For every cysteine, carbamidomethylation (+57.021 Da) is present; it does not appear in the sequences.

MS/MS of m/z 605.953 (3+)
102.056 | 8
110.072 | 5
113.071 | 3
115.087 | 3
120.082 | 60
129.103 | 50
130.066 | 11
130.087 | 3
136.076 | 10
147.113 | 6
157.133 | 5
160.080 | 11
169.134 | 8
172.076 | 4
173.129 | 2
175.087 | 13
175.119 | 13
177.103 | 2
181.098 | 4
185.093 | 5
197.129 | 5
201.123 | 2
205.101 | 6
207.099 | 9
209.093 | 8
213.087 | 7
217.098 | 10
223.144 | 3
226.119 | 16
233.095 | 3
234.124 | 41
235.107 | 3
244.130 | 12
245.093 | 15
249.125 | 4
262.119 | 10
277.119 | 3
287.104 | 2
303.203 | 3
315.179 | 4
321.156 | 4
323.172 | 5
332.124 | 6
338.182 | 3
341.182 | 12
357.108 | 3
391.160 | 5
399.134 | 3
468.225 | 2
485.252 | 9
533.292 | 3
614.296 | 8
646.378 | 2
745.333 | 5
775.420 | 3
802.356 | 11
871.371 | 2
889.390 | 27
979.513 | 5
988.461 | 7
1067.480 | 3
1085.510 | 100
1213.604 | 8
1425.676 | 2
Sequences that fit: {"NFEPDKPVSGMEFYR": 0.99}
PTMs: none; Chemical formula: C82H118N20O25S; Calculated monoisotopic mass: 1814.8298 Da; Cleavages seen: 12 of 14; Protein match: Tetratricopeptide repeat protein (HMPREF9195_00379, A0AA87TFL0); Neutral mass: 1814.837 Da
Fragment matches:
102.056 | 8 = imm. E
110.072 | 5 = ?
113.071 | 3 = ?
115.087 | 3 = ?
120.082 | 60 = imm. F
129.103 | 50 = ?
130.066 | 11 = ?
130.087 | 3 = ?
136.076 | 10 = imm. Y
147.113 | 6 = ?
157.133 | 5 = ?
160.080 | 11 = ?
169.134 | 8 = internal-PV-CO
172.076 | 4 = ?
173.129 | 2 = ?
175.087 | 13 = ?
175.119 | 13 = y_1
177.103 | 2 = ?
181.098 | 4 = ?
185.093 | 5 = internal-PD-CO
197.129 | 5 = internal-PV
201.123 | 2 = ?
205.101 | 6 = ?
207.099 | 9 = ?
209.093 | 8 = ?
213.087 | 7 = internal-PD
217.098 | 10 = ?
223.144 | 3 = ?
226.119 | 16 = ?
233.095 | 3 = ?
234.124 | 41 = a_2
235.107 | 3 = ?
244.130 | 12 = internal-DK
245.093 | 15 = b_2-NH3
249.125 | 4 = internal-FE-CO
262.119 | 10 = b_2
277.119 | 3 = internal-FE
287.104 | 2 = ?
303.203 | 3 = ?
315.179 | 4 = ?
321.156 | 4 = y_2-NH3
323.172 | 5 = ?
332.124 | 6 = ?
338.182 | 3 = y_2
341.182 | 12 = internal-PDK
357.108 | 3 = ?
391.160 | 5 = b_3
399.134 | 3 = ?
468.225 | 2 = y_3-NH3
485.252 | 9 = y_3
533.292 | 3 = ?
614.296 | 8 = y_4
646.378 | 2 = ?
745.333 | 5 = y_5
775.420 | 3 = ?
802.356 | 11 = y_6
871.371 | 2 = y_7-H2O
889.390 | 27 = y_7
979.513 | 5 = ?
988.461 | 7 = y_8
1067.480 | 3 = ?
1085.510 | 100 = y_9
1213.604 | 8 = y_10
1425.676 | 2 = y_12

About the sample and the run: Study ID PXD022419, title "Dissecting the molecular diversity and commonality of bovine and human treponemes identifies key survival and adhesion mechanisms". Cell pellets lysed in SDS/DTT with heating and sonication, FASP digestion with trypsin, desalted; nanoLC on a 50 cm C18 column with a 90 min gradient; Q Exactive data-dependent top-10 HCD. Recorded for this sample: material: cell pellet. Protease for the digest: trypsin. Instrument used: Q Exactive.